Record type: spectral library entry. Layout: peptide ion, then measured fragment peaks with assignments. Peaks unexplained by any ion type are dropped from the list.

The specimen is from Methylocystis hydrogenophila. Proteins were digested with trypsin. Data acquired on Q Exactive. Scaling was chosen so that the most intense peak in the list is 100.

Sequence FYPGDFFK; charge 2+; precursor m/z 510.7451
84.081 = 11 (Imm-K-17),
88.040 = 1 (Imm-D),
120.081 = 93 (Imm-F),
129.102 = 17 (y1-18),
130.086 = 8 (y1-17),
136.076 = 100 (Imm-Y),
147.113 = 15 (y1),
155.082 = 2 (int(PG)),
270.109 = 22 (int(PGD)),
283.144 = 85 (a2),
294.180 = 7 (y2),
311.139 = 7 (b2),
320.125 = 4 (int(GDF)),
355.679 = 45 (y6(2+)),
417.176 = 14 (int(PGDF)),
441.250 = 9 (y3),
467.193 = 2 (int(GDFF)),
556.277 = 3 (y4),
564.247 = 9 (int(PGDFF)),
613.298 = 15 (y5),
692.340 = 5 (y6-18),
710.350 = 77 (y6)
Assignment confidence: 0.99

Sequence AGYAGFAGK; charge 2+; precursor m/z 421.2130
84.081 = 14 (Imm-K-17),
101.071 = 9 (a2),
120.081 = 13 (Imm-F),
129.066 = 10 (b2),
129.102 = 16 (y1-18),
130.087 = 8 (y1-17),
136.076 = 100 (Imm-Y),
147.113 = 14 (y1),
186.124 = 2 (y2-18),
204.134 = 10 (y2),
258.144 = 1 (y3-17),
275.171 = 10 (y3),
276.134 = 4 (int(AGF)),
292.129 = 11 (b3),
347.172 = 1 (int(AGFA)),
357.185 = 1 (y7(2+)),
462.239 = 5 (y5-17),
479.262 = 24 (y5),
550.298 = 29 (y6),
713.359 = 5 (y7),
770.381 = 6 (y8)
Assignment confidence: 0.99

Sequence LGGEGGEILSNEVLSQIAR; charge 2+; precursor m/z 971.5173
171.113 = 4 (b2),
175.119 = 15 (y1),
185.165 = 2 (int(VL-28)),
187.072 = 10 (int(GE)),
201.124 = 4 (int(LS)),
213.160 = 3 (int(VL)),
228.134 = 10 (b3),
243.135 = 3 (int(EI)),
244.093 = 18 (int(NE)),
246.156 = 16 (y2),
300.156 = 4 (int(GEI)),
301.114 = 7 (int(GGEG)),
329.182 = 9 (a4),
331.126 = 3 (int(SNE)),
339.167 = 5 (b4-18),
357.178 = 17 (b4),
359.240 = 13 (y3),
386.205 = 3 (a5),
396.187 = 3 (b5-18),
414.198 = 3 (b5),
442.267 = 3 (int(LSQI)),
444.213 = 4 (int(LSNE)),
453.211 = 4 (b6-18),
487.297 = 9 (y4),
557.309 = 3 (y5-17),
572.267 = 14 (a7),
574.332 = 36 (y5),
582.252 = 21 (b7-18),
600.262 = 32 (b7),
685.351 = 12 (a8),
687.416 = 32 (y6),
695.337 = 12 (b8-18),
713.346 = 28 (b8),
786.491 = 18 (y7),
798.432 = 4 (a9),
808.420 = 5 (b9-18),
826.430 = 12 (b9),
915.533 = 15 (y8),
962.510 = 4 (precursor-18(2+)),
962.996 = 5 (precursor-17(2+)),
963.504 = 8 (precursor-17(2+)+i),
1029.570 = 31 (y9),
1098.593 = 5 (y10-18),
1099.570 = 6 (y10-17),
1116.602 = 100 (y10),
1156.552 = 5 (b12),
1211.673 = 3 (y11-18),
1212.668 = 6 (y11-17),
1229.686 = 100 (y11),
1255.618 = 3 (b13),
1325.742 = 3 (y12-17),
1342.770 = 42 (y12),
1368.704 = 3 (b14),
1471.819 = 10 (y13),
1528.843 = 9 (y14),
1585.858 = 19 (y15)
Assignment confidence: 0.99

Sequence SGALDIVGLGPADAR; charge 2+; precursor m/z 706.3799
143.118 = 3 (int(GL-28)),
145.061 = 8 (b2),
157.134 = 5 (int(AL-28)),
159.077 = 4 (int(AD-28)),
169.097 = 4 (int(PA)),
171.113 = 4 (int(GL)),
175.119 = 13 (y1),
185.128 = 6 (int(AL)),
187.072 = 4 (int(AD)),
201.123 = 9 (int(LD-28)),
216.098 = 36 (b3),
229.118 = 7 (int(LD)),
246.156 = 40 (y2),
258.108 = 6 (int(ADA)),
300.155 = 8 (int(ALD)),
301.186 = 7 (a4),
311.172 = 2 (b4-18),
329.182 = 11 (b4),
342.203 = 5 (int(LDI)),
357.178 = 6 (int(GALD)),
416.214 = 4 (a5),
426.197 = 22 (b5-18),
444.209 = 39 (b5),
529.275 = 20 (y5),
539.285 = 7 (b6-18),
557.296 = 16 (b6),
586.295 = 57 (y6),
656.363 = 6 (b7),
699.381 = 15 (y7),
713.379 = 4 (b8),
756.400 = 100 (y8),
855.468 = 83 (y9),
968.554 = 23 (y10),
1083.580 = 27 (y11)
Assignment confidence: 0.99